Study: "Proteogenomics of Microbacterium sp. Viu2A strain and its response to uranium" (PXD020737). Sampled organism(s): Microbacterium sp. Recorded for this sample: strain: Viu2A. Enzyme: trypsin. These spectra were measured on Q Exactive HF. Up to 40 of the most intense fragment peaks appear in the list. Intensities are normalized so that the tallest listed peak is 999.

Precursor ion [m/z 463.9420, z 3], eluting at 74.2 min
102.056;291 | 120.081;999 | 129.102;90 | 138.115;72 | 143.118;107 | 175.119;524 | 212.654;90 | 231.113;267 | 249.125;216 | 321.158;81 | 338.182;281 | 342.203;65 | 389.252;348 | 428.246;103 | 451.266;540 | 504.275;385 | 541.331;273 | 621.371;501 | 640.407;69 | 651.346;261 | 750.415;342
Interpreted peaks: y1 +R at 175.119, y2 +Y at 338.182, y3 +L at 451.266, y5 +GL at 621.371, y6 +E at 750.415, b4 at 428.246, b5 +L at 541.331, b6 +V at 640.407, y2-NH3 at 321.158, int. EVL at 342.203, immonium E at 102.056
Best match: AKEVLVEGLLYR
ID confidence: 99%
Matched intensity: 52%
Backbone bonds with an ion: 7 of 11
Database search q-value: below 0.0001
Stretches of unproven order: A1-V4, G8-L9